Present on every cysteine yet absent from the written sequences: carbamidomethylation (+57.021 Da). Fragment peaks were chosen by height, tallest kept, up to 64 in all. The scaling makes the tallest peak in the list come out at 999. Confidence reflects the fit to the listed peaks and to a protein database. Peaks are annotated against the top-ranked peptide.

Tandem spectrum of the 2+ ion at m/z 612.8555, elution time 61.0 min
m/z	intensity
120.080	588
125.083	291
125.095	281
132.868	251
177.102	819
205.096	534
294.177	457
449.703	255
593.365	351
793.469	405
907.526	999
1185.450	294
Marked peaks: y2 (294.177), y5 (593.365), y7 (793.469), y8 (907.526), b2 (205.096), a2 (177.102), imm. F (120.080)
Likeliest peptide: GFINSLVTVFK
Est. probability: 99%
Mods: none
Elemental formula: C59H93N13O15
Mass error: +4.1 ppm
Intensity explained: 75%
Bond coverage: 5 of 10
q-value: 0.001
From protein: Ras-associating domain-containing protein (lin-33, Q9TYQ5)
Neutral mass: 1223.696 Da

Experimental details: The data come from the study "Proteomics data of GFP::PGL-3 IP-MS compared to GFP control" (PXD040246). Organism of origin: Caenorhabditis elegans. The sample: material: embryos; treatment: heat stress (26 °C); extract: GFP-Trap immunoprecipitation. Protein cleavage by trypsin. Instrument: Orbitrap Exploris 480, HCD.